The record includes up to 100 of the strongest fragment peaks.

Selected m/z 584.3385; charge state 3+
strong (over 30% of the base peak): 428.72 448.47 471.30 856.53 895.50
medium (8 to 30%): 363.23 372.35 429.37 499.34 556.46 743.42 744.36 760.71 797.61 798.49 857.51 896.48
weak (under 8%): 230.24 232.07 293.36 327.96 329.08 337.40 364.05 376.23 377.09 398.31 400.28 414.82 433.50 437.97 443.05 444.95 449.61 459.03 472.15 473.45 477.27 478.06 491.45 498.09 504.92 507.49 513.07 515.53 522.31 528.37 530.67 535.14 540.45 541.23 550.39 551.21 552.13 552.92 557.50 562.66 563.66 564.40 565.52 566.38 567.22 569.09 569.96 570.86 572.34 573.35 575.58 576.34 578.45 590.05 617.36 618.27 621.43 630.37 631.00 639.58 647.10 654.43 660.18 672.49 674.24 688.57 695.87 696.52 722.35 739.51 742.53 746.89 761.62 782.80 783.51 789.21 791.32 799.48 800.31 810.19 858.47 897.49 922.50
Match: (tmt)-NQLSALPPELGNLR, near certain, 99%
Mods: a TMT 6/10/11-plex tag on the N-terminus; Molecular formula: C74[13C]4H132N21[15N]O23; Precursor error: -0.2 ppm; Matched intensity: 51%; Bond coverage: 5 of 13; Source protein: Protein scribble homolog (SCRIB, Q14160); Neutral mass: 1749.994 Da
Ion assignments: y5 at 572.34 | y8 at 895.50 | y8++ at 448.47 | y9++ at 504.92 | y10++ at 540.45 | b4 at 672.49 | b5 at 743.42 | b5++ at 372.35 | b6 at 856.53 | b6++ at 428.72 | b7++ at 477.27 | y5 M+1 at 573.35 | b5 M+1 at 744.36 | b6 M+1 at 857.51 | y8 M+1 at 896.48

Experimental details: The sample derives from Homo sapiens. Conditions of this sample: fraction: 5. Proteolysis: trypsin. The fragmentation method was CID, and the measurements were made on Orbitrap Fusion Lumos. Fragments were measured at unit resolution, so match them within 0.5 m/z.